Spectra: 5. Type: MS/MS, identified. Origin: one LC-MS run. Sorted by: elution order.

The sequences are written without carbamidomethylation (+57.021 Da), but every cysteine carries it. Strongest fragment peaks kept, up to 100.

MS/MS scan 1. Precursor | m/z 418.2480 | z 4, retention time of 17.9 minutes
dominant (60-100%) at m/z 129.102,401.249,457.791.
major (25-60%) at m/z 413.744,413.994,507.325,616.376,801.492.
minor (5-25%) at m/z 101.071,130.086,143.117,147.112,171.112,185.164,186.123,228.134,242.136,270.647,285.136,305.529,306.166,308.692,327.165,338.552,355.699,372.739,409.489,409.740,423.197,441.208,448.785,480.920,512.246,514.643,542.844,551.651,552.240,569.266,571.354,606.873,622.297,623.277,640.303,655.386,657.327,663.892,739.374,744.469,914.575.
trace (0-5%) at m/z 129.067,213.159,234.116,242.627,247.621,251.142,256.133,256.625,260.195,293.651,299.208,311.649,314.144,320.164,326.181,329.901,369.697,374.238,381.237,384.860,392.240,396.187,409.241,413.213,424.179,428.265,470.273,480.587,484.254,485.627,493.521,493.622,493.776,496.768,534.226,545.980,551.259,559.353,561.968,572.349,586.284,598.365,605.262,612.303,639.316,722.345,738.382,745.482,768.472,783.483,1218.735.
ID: QSKNAGAVIGKGGKNIK
Probability: 99%
Calculated monoisotopic mass: 1668.9635 Da
Bond coverage: 15 of 16
From protein: Heterogeneous nuclear ribonucleoprotein K (HNRNPK, P61978)
Measured neutral mass: 1668.963 Da
Order not shown by the fragments: G13-K14
Peaks accounted for: 101.071 -> a1, 129.067 -> internal AG, 129.102 -> y1-H2O, 130.086 -> y1-NH3, 143.117 -> internal AV-CO, 147.112 -> y1, 171.112 -> internal AV, 185.164 -> internal VI-CO, 186.123 -> internal GK, 213.159 -> internal VI, 228.134 -> internal NI, 256.133 -> b5-H2O^2, 256.625 -> b5-NH3^2, 260.195 -> y2, 285.136 -> b6-NH3^2, 293.651 -> b6^2, 299.208 -> internal IGK, 305.529 -> y9^3, 308.692 -> y6^2, 314.144 -> internal NAGA, 320.164 -> b7-H2O^2, 326.181 -> b3-H2O, 327.165 -> b3-NH3, 338.552 -> y10^3, 369.697 -> b8-H2O^2, 372.739 -> y7^2, 374.238 -> y3, 381.237 -> y12^3, 401.249 -> y8^2, 413.744 -> precursor-H2O^4, 413.994 -> precursor-NH3^4, 441.208 -> b4-NH3, 457.791 -> y9^2, 485.627 -> y15^3, 507.325 -> y10^2, 512.246 -> b5-NH3, 514.643 -> y16^3, 542.844 -> y11^2, 559.353 -> y5, 569.266 -> b6-NH3, 571.354 -> y12^2, 598.365 -> y13-NH3^2, 606.873 -> y13^2, 616.376 -> y6, 639.316 -> b7-H2O, 640.303 -> b7-NH3, 655.386 -> y14-NH3^2, 657.327 -> b7, 663.892 -> y14^2, 738.382 -> b8-H2O, 739.374 -> b8-NH3, 744.469 -> y7, 801.492 -> y8, 914.575 -> y9

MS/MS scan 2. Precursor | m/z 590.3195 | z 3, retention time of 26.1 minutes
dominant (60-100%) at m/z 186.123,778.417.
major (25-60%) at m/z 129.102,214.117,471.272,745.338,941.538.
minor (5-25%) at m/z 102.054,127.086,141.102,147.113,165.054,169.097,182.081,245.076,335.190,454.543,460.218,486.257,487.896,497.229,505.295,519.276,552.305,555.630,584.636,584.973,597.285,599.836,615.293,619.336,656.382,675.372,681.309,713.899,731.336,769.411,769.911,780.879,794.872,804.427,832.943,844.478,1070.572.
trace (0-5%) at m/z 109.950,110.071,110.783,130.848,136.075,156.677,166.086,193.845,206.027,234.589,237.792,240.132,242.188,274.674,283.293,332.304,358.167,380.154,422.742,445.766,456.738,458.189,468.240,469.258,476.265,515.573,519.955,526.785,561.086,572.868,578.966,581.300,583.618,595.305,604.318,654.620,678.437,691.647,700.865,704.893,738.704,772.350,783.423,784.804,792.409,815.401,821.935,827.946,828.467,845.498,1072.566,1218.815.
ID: NVEDLKEPPKNGISTK
Probability: 99%
Calculated monoisotopic mass: 1767.9367 Da
Bond coverage: 12 of 15
From protein: Complement C3 (C3, P01024)
Measured neutral mass: 1767.937 Da
Order not shown by the fragments: P9-K10, G12-I13, S14-T15
Peaks accounted for: 102.054 -> E immonium, 129.102 -> y1-H2O, 147.113 -> y1, 186.123 -> a2, 214.117 -> b2, 245.076 -> internal ED, 335.190 -> y3, 422.742 -> y8^2, 458.189 -> b4, 471.272 -> y9^2, 476.265 -> y13^3, 505.295 -> y5, 519.276 -> y14^3, 526.785 -> y10-H2O^2, 552.305 -> y15^3, 584.636 -> precursor-NH3^3, 584.973 -> precursor-NH3^3 M+1, 599.836 -> y11^2, 619.336 -> y6, 656.382 -> y12^2, 704.893 -> y13-H2O^2, 713.899 -> y13^2, 769.411 -> y14-H2O^2, 769.911 -> y14-NH3^2, 778.417 -> y14^2, 827.946 -> y15^2, 844.478 -> y8, 941.538 -> y9, 1070.572 -> y10

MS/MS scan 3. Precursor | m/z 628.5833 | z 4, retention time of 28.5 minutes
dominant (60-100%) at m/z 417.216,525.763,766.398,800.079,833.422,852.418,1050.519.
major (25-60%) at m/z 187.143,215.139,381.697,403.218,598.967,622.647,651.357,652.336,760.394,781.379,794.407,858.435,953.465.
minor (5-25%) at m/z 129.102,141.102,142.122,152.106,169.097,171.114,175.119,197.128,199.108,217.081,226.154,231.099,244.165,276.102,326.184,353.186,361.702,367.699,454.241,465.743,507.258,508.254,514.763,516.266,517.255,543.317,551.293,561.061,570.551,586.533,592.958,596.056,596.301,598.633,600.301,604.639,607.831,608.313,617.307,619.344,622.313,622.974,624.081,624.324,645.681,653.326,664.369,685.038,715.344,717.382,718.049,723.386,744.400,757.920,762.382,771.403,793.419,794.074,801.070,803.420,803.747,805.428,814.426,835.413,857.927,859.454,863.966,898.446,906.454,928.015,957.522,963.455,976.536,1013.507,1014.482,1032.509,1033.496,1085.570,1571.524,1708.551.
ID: LTEDTPKVNADIEKVNQNQAKR
Probability: 99%
Calculated monoisotopic mass: 2510.3089 Da
Bond coverage: 14 of 21
From protein: Sterol-4-alpha-carboxylate 3-dehydrogenase, decarboxylating (NSDHL, Q15738)
Measured neutral mass: 2510.304 Da
Order not shown by the fragments: N9-D11, V15-N16, Q17-K21
Peaks accounted for: 175.119 -> y1, 187.143 -> a2, 197.128 -> b2-H2O, 215.139 -> b2, 543.317 -> y9^2, 607.831 -> y10^2, 624.081 -> precursor-H2O^4, 624.324 -> precursor-NH3^4, 651.357 -> y17^3, 664.369 -> y11^2, 685.038 -> y18^3, 723.386 -> y19^3, 744.400 -> y6, 766.398 -> y20^3, 800.079 -> y21^3, 805.428 -> y14-H2O^2, 814.426 -> y14^2, 863.966 -> y15^2, 928.015 -> y16^2, 957.522 -> y8, 976.536 -> y17^2

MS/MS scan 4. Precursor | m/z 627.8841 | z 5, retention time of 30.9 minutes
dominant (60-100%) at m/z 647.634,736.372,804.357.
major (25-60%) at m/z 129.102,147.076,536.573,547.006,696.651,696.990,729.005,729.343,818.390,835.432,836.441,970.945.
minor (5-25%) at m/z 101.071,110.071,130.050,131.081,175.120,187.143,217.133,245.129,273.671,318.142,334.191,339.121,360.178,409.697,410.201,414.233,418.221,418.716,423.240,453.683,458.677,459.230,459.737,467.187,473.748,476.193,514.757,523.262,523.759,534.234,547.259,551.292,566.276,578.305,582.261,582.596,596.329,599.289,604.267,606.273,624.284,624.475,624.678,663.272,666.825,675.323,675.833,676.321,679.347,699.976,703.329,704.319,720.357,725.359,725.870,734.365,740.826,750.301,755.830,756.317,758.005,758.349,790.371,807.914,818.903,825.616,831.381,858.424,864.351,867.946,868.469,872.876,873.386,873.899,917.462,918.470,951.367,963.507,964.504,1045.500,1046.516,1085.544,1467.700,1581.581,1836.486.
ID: SAKSCESNSPFPVHPGTAECCTKEGLER
Probability: 90%
Calculated monoisotopic mass: 3134.3856 Da
Bond coverage: 11 of 27
From protein: Vitamin D-binding protein (GC, P02774)
Measured neutral mass: 3134.384 Da
Order not shown by the fragments: S1-C5, P12-V13, G16-E27
Peaks accounted for: 110.071 -> H immonium, 131.081 -> a2, 175.120 -> y1, 467.187 -> b9-H2O^2, 476.193 -> b9^2, 534.234 -> b5, 536.573 -> y14^3, 578.305 -> internal PFPVH, 582.261 -> y15^3, 582.596 -> y15^3 M+1, 624.284 -> precursor-H2O^5, 624.475 -> precursor-NH3^5, 624.678 -> precursor-NH3^5 M+1, 647.634 -> y17^3, 663.272 -> b6, 696.651 -> y18^3, 696.990 -> y18^3 M+1, 729.005 -> y19^3, 729.343 -> y19^3 M+1, 750.301 -> b7, 755.830 -> y13^2, 756.317 -> b14-NH3^2, 758.005 -> y20^3, 804.357 -> y14^2, 864.351 -> b8, 872.876 -> y15^2, 951.367 -> b9, 970.945 -> y17^2

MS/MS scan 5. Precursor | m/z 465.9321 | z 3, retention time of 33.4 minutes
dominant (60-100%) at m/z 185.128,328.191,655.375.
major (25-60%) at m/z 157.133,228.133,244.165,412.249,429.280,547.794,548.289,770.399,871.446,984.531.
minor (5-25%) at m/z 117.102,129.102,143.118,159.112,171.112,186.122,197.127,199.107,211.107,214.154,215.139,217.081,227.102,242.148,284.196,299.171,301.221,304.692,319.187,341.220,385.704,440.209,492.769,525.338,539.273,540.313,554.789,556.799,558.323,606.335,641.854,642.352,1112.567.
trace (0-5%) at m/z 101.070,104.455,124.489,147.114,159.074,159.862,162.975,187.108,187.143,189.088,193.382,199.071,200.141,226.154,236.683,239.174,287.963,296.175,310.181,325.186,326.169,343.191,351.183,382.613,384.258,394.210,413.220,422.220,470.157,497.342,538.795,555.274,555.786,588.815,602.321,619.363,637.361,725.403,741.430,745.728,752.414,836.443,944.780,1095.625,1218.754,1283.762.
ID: LAVQITDPEGKPK
Probability: 99%
Calculated monoisotopic mass: 1394.7769 Da
Bond coverage: 11 of 12
From protein: Filamin-A (FLNA, P21333)
Measured neutral mass: 1394.774 Da
Order not shown by the fragments: G10-K11
Peaks accounted for: 101.070 -> Q immonium, 129.102 -> y1-H2O, 143.118 -> internal AV-CO, 147.114 -> y1, 157.133 -> a2, 171.112 -> internal AV, 185.128 -> b2, 186.122 -> internal GK, 187.143 -> internal IT-CO, 189.088 -> internal TD-CO, 197.127 -> internal IT-H2O, 199.071 -> internal TD-H2O, 199.107 -> internal PE-CO, 214.154 -> internal QI-CO, 215.139 -> internal IT, 217.081 -> internal TD, 226.154 -> y2-H2O, 227.102 -> internal PE, 228.133 -> internal VQ, 242.148 -> internal QI, 244.165 -> y2, 284.196 -> b3, 299.171 -> internal AVQ, 319.187 -> y6-H2O^2, 328.191 -> y6^2, 384.258 -> a4, 385.704 -> y7^2, 412.249 -> b4, 429.280 -> y4, 492.769 -> y9^2, 497.342 -> a5, 525.338 -> b5, 540.313 -> y5-H2O, 547.794 -> y10-H2O^2, 548.289 -> y10-NH3^2, 556.799 -> y10^2, 558.323 -> y5, 606.335 -> y11^2, 637.361 -> y6-H2O, 641.854 -> y12^2, 642.352 -> y12^2 M+1, 655.375 -> y6, 770.399 -> y7, 871.446 -> y8, 984.531 -> y9

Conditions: Taxonomy: Homo sapiens. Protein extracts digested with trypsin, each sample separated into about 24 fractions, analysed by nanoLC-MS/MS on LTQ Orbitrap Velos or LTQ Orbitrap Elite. Note that fragmentation was by HCD.